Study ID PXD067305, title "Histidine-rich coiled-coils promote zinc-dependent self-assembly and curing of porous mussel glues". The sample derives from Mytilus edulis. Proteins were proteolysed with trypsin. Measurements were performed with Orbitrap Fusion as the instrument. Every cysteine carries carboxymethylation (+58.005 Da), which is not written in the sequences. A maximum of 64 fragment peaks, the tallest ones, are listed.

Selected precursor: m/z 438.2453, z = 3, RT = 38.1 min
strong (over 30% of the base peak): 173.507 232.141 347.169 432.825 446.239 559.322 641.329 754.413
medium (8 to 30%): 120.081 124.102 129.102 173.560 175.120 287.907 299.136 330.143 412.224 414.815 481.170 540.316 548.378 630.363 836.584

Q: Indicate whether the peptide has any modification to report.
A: Yes, this peptide has deamidation on N10.

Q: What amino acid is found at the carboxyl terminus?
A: The residue is arginine (R).

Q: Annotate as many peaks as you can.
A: [(446.239, "y4"), (232.141, "y2"), (347.169, "y3"), (641.329, "b6"), (559.322, "y5"), (754.413, "b7"), (175.120, "y1"), (330.143, "y3-NH3"), (299.136, "internal PSN"), (412.224, "internal PSNI")]

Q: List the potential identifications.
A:
1. DVKPSNILVN(deam)GR	0.99